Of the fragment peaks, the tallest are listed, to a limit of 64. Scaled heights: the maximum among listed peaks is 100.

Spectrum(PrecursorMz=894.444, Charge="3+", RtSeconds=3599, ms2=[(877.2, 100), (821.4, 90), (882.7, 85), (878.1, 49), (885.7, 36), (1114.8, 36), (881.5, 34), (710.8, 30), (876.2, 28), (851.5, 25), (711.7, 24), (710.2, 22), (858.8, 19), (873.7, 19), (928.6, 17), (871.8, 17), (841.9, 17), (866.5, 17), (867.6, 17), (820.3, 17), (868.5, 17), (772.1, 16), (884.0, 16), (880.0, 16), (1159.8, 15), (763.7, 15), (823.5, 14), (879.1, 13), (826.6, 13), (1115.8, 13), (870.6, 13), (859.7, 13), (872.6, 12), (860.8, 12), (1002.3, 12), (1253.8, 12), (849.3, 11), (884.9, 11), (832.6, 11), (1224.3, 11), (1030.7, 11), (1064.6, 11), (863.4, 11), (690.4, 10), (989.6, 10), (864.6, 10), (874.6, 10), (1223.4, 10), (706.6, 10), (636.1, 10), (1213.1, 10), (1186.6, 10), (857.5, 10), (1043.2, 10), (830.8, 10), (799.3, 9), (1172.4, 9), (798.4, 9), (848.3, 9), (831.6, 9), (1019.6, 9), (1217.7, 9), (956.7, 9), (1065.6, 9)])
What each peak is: nothing assigned
Putative peptide: no peptide assigned

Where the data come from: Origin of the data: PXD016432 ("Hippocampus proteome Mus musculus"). Biological source: Mus musculus. The proteins were cleaved with trypsin. Precursors were fragmented using CID; instrument: Orbitrap Fusion ETD. Expect fragment mass errors of up to 0.5 m/z.